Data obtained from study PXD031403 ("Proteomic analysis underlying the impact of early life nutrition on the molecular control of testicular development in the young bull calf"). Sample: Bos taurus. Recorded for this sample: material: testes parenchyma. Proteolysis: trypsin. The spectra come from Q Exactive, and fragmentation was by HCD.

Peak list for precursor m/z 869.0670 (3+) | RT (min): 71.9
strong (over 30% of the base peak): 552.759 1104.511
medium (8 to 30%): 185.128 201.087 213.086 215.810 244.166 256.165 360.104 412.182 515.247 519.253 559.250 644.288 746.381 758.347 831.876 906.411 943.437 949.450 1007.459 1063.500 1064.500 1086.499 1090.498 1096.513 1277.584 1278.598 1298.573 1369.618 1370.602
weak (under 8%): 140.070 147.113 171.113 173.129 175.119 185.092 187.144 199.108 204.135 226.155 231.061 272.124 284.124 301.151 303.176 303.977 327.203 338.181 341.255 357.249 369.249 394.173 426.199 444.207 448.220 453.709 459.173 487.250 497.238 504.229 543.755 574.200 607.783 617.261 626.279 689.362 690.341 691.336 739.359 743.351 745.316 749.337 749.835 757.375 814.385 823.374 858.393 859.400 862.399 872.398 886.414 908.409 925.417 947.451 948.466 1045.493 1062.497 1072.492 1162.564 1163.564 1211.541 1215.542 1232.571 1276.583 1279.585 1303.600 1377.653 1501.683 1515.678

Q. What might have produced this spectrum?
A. AEASGVELGEFPDAQPTC(+57.02)GGLSEGAR [high, 99%]

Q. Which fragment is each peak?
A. 171.113 is internal-LG; 175.119 is y1; 185.092 is internal-PD-CO; 199.108 is internal-PT; 201.087 is b2; 213.086 is internal-PD; 272.124 is b3; 284.124 is internal-PDA; 303.176 is y3; 412.182 is internal-PDAQ; 453.709 is y9++; 487.250 is a6; 497.238 is b6-H2O; 504.229 is y10++; 515.247 is b6; 519.253 is y5; 543.755 is y11-H2O++; 552.759 is y11++; 607.783 is y12-H2O++; 626.279 is b7-H2O; 644.288 is b7; 689.362 is y7; 739.359 is b8-H2O; 746.381 is y8; 749.337 is y15-H2O++; 749.835 is y15-NH3++; 757.375 is b8; 758.347 is y15++; 823.374 is y16-NH3++; 831.876 is y16++; 906.411 is y9; 925.417 is b10-H2O; 943.437 is b10; 1007.459 is y10; 1072.492 is b11-H2O; 1086.499 is y11-H2O; 1090.498 is b11; 1104.511 is y11; 1215.542 is y12-NH3; 1232.571 is y12; 1303.600 is y13; 1501.683 is b15; 1515.678 is y15
Another precursor seems to contribute: LAALASDFSEDTLQEK, 2+, precursor 869.43. Ions: 147.113 is y1; 185.128 is b2; 256.165 is b3; 369.249 is b4; 949.450 is y8; 1096.513 is y9; 1211.541 is y10; 1298.573 is y11; 1369.618 is y12